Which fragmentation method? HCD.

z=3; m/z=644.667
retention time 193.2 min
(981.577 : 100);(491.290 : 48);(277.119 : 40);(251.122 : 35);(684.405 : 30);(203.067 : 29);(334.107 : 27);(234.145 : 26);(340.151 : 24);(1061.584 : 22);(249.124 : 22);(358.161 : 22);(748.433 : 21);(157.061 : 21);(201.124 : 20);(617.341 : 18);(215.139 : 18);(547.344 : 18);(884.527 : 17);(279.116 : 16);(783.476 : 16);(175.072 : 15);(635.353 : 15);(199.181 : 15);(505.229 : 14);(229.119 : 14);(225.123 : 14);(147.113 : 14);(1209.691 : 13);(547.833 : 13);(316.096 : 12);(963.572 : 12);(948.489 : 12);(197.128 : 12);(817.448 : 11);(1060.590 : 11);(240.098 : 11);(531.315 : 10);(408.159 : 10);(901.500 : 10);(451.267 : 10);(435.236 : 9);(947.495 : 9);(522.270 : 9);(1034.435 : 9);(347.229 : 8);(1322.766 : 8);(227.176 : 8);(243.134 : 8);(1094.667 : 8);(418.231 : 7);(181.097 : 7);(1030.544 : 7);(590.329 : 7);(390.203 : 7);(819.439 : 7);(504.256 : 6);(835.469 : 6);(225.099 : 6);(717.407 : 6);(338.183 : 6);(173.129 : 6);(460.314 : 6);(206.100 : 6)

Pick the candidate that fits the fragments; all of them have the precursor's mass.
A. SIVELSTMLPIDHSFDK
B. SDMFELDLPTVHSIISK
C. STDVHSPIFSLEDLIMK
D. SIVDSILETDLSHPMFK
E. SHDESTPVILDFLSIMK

Pick B, SDMFELDLPTVHSIISK. Matches (b and y ions) = 2 for A, 16 for B, 2 for C, 3 for D and 2 for E.

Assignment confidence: near certain
Fragment ions:
- y1, 147.11
- int. TV-CO, 173.13
- a2, 175.07
- int. II-CO, 199.18
- int. TV, 201.12
- b2, 203.07
- int. EL-CO, 215.14
- int. HS, 225.10
- int. EL-H2O, 225.12
- int. II, 227.18
- int. LD, 229.12
- y2, 234.15
- int. EL, 243.13
- int. FE-CO, 249.12
- int. MF-CO, 251.12
- int. FE, 277.12
- int. MF, 279.12
- b3-H2O, 316.10
- b3, 334.11
- int. TVH, 338.18
- int. ELD-H2O, 340.15
- y3, 347.23
- int. ELD, 358.16
- int. FEL, 390.20
- int. MFE, 408.16
- int. PTVH, 435.24
- int. HSII, 451.27
- y4, 460.31
- y9++, 491.29
- int. FELD, 505.23
- int. PTVHS, 522.27
- y5, 547.34
- y10++, 547.83
- int. PTVHSI, 635.35
- y6, 684.41
- y13-H2O++, 717.41
- y7, 783.48
- y8, 884.53
- y9-H2O, 963.57
- y9, 981.58
- y10, 1094.67
- y11, 1209.69
- y12, 1322.77